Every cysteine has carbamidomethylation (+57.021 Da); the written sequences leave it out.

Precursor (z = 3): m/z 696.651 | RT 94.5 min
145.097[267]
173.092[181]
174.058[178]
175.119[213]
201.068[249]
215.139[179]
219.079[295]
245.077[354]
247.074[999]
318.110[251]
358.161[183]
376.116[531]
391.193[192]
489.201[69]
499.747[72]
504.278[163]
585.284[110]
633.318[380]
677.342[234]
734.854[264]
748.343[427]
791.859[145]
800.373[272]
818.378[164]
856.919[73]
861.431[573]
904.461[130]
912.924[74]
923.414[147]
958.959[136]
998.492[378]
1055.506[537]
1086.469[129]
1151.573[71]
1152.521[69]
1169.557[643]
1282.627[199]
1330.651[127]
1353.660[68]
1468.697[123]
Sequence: MDELMDALNGHLDEISER
ID confidence: very strong
Also possible: none
PTMs: none
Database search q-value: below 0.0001
Observed mass: 2086.931 Da
Residues whose order the peaks leave open: M1-D2, S16-E17
Fragment annotation: 175.12 (y1); 391.19 (y3); 504.28 (y4); 633.32 (y5); 748.34 (y6); 861.43 (y7); 998.49 (y8); 499.75 (y8++); 1055.51 (y9); 1169.56 (y10); 585.28 (y10++); 1282.63 (y11); 1353.66 (y12); 677.34 (y12++); 1468.70 (y13); 734.85 (y13++); 800.37 (y14++); 856.92 (y15++); 247.07 (b2); 376.12 (b3); 489.20 (b4); 1152.52 (y10-NH3); 791.86 (y14-NH3++); 912.92 (y16-NH3++); 219.08 (a2); 245.08 (int. DE); 318.11 (int. MDA); 358.16 (int. DEL)

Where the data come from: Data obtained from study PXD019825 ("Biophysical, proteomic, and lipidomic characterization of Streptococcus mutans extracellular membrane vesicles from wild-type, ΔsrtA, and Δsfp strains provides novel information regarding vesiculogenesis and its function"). Taxon: Streptococcus mutans serotype C. Conditions of this sample: material: cytoplasmic membrane; medium: Terleckyj defined medium; genotype: sfp deletion. The peptides come from proteins digested with trypsin. Data were collected on Q Exactive HF.